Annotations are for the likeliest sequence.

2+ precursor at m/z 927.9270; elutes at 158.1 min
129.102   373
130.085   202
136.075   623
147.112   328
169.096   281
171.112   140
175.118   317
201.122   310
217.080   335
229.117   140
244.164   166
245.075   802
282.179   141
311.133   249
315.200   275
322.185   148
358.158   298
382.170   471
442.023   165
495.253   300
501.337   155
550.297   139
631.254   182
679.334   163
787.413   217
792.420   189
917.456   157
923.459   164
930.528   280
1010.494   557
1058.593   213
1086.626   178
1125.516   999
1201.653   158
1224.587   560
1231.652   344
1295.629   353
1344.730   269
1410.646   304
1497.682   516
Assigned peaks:
m/z 245.075: b2
m/z 1497.682: y13
m/z 217.080: a2
m/z 175.118: y1
m/z 358.158: b3
m/z 792.420: y6
m/z 679.334: y5
m/z 322.185: y2
m/z 550.297: y4
Leading candidate: DELADAVDSM[Oxidation]IEEVFR
Certainty: very likely, 90%
Elemental formula: C78H123N19O31S | Precursor mass error: +2.2 ppm | Share of listed intensity explained: 24% | Bond coverage: 7 of 15 | Protein match: Bleomycin hydrolase (BLMH, A0A671WIL6) | Order taken from the database: D1-E2, A4-M10, E13-V14

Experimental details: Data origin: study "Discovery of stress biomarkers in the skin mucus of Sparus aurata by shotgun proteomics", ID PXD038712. Sample origin: Sparus aurata. Conditions of this sample: material: skin mucus; treatment: repeated net-handling. Enzyme: trypsin. The data come from Q Exactive.